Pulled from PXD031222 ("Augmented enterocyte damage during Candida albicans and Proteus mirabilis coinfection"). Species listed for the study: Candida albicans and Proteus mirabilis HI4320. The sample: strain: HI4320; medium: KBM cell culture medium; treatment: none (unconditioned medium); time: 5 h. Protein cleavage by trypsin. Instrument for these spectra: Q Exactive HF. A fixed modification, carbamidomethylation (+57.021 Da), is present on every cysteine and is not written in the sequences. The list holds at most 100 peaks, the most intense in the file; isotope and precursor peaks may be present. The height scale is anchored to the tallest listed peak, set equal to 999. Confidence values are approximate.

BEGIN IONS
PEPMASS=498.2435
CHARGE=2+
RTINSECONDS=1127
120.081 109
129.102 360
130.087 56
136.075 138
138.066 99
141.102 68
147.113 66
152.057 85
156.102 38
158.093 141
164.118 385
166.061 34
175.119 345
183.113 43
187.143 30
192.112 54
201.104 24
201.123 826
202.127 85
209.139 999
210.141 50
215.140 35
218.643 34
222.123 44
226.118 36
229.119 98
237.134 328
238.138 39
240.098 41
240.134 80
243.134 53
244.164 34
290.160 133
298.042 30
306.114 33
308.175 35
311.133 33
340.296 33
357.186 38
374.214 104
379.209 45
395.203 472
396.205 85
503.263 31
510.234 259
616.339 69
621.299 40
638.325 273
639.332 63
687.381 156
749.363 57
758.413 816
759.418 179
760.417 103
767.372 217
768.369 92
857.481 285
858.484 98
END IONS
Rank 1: DLEKDGYR [99%]
Calculated mass: 994.4720 Da
Mass error: +0.5 ppm
Backbone bonds with an ion: 5 of 7
Organism: Proteus mirabilis
Observed mass: 994.472 Da
Fragment assignments: 175.119 = y1; 395.203 = y3; 510.234 = y4; 638.325 = y5; 767.372 = y6; 229.119 = b2; 158.093 = y1-NH3; 621.299 = y5-NH3; 749.363 = y6-H2O; 201.123 = a2; 136.075 = imm Y; 202.127 = a2 13C; 396.205 = y3 13C; 639.332 = y5 13C; 768.369 = y6 13C
Likely co-fragmented peptide: HVAALEQAR (2+, m/z 497.78): 237.134 = b2; 374.214 = y3; 379.209 = b4; 616.339 = y5; 687.381 = y6; 758.413 = y7; 857.481 = y8